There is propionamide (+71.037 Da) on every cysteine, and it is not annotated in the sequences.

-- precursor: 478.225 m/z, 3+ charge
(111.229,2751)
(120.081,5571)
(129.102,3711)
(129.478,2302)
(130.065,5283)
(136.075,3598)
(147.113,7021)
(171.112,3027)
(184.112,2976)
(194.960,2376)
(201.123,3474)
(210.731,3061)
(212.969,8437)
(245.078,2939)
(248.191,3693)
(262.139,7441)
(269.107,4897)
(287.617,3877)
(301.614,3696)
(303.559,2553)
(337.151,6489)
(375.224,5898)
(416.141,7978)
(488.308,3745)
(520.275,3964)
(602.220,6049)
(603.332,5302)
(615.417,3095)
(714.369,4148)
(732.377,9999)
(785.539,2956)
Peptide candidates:
#1 MHM[Oxidation]WVEDILDK (confidence 95%)
PTMs: oxidation on M3 | Monoisotopic mass: 1431.6527 Da | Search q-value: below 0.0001 | Protein: Prenylcysteine oxidase 1 (PCYOX1, F1N2K1) | Protein positions: 155-165 | Species: Bos taurus | Precursor neutral mass: 1431.653 Da | Order not fixed by the main ion series: M1-H2
Peaks accounted for:
- y1-H2O, 129.102
- y1, 147.113
- internal ED, 245.078
- y2, 262.139
- b2, 269.107
- b4++, 301.614
- y3, 375.224
- b3, 416.141
- y4, 488.308
- b4, 602.220
- y5, 603.332
- y6-H2O, 714.369
- y6, 732.377

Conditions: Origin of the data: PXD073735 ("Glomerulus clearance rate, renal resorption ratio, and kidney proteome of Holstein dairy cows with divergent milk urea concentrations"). Taxonomy: Bos taurus. Experimental condition: strain: German Holstein; material: kidney cortex and medulla; medium: total mixed ration, 15% crude protein. The proteins were cleaved with trypsin. Analysis was carried out on Q Exactive HF.